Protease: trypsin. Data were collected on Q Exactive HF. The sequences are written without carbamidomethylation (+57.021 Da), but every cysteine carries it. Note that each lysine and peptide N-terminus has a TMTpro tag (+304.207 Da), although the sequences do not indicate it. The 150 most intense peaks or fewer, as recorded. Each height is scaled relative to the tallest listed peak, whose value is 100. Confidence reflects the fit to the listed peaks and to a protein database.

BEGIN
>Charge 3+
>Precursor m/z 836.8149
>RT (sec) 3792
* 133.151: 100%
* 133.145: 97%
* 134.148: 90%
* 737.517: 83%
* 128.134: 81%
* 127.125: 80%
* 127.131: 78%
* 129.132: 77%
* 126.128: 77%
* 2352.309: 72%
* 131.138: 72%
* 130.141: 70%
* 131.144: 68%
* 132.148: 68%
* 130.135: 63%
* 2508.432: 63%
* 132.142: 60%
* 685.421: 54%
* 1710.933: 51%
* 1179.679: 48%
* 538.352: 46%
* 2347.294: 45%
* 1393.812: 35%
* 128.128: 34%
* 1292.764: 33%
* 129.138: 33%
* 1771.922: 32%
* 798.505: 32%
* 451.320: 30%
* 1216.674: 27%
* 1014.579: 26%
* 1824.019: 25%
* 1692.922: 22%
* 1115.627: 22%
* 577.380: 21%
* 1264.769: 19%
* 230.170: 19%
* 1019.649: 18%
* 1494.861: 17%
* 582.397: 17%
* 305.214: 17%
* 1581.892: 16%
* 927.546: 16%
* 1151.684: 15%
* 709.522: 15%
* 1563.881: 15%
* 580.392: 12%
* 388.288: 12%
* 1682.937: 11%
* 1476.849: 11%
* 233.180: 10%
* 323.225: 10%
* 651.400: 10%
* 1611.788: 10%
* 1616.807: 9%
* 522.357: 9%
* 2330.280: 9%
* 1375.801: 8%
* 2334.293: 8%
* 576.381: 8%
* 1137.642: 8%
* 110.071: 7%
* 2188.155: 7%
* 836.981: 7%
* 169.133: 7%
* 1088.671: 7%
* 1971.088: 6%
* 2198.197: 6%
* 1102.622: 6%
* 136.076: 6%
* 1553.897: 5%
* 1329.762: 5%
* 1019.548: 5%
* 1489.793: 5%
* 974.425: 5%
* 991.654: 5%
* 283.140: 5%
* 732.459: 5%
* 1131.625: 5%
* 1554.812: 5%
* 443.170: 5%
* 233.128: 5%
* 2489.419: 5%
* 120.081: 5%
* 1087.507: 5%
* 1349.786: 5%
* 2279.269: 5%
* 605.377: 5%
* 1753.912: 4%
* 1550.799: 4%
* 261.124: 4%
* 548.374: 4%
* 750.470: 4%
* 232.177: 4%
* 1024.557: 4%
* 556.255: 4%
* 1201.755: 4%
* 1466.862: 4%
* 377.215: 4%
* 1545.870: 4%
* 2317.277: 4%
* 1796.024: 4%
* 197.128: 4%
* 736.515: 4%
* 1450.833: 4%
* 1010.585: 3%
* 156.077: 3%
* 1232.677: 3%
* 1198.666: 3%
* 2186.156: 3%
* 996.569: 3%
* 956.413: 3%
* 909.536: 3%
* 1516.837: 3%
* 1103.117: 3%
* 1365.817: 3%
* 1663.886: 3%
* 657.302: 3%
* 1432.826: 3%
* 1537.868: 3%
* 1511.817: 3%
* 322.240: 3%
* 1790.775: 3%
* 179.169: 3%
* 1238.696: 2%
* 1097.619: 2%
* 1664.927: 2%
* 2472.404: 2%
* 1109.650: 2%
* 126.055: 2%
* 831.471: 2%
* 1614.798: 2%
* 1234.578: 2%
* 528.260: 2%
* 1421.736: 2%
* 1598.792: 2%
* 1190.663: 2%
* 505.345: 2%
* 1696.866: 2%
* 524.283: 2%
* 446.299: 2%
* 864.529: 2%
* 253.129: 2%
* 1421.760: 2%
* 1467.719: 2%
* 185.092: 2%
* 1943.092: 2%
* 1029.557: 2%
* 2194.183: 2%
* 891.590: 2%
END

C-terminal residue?
Lysine (K).

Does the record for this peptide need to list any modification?
No, there is none to report.

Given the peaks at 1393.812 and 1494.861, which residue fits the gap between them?
The observed gap, 101.049, agrees with the residue mass of threonine (T), 101.048.

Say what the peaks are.
451.320 y1 | 538.352 y2 | 685.421 y3 | 798.505 y4 | 927.546 y5 | 1014.579 y6 | 1115.627 y7 | 1216.674 y8 | 1329.762 y9 | 1489.793 y10 | 1771.922 y13 | 737.517 b1 | 891.590 b3 | 446.299 b3(2+) | 1019.649 b4 | 1179.679 b5 | 1292.764 b6 | 1393.812 b7 | 1494.861 b8 | 1581.892 b9 | 1710.933 b10 | 1824.019 b11 | 1971.088 b12 | 1029.557 b13(2+) | 909.536 y5-18 | 996.569 y6-18 | 1097.619 y7-18 | 1198.666 y8-18 | 1753.912 y13-18 | 1375.801 b7-18 | 1476.849 b8-18 | 1563.881 b9-18 | 1692.922 b10-18 | 709.522 a1 | 991.654 a4 | 1151.684 a5 | 1264.769 a6 | 1365.817 a7 | 1466.862 a8 | 1553.897 a9 | 1682.937 a10 | 1796.024 a11 | 1943.092 a12 | 2508.432 parent | 283.140 internal PGQ | 443.170 internal PGQC | 556.255 internal PGQCI | 657.302 internal PGQCIT | 120.081 F immonium | 305.214 cleaved tag | 126.128 tag reporter | 127.125 tag reporter | 127.131 tag reporter | 128.128 tag reporter | 128.134 tag reporter | 129.132 tag reporter | 129.138 tag reporter | 130.135 tag reporter | 130.141 tag reporter | 131.138 tag reporter | 131.144 tag reporter | 132.142 tag reporter | 132.148 tag reporter | 133.145 tag reporter | 133.151 tag reporter | 134.148 tag reporter

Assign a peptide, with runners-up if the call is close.
1. KPGQCITTSELFSK (prob. 0.99)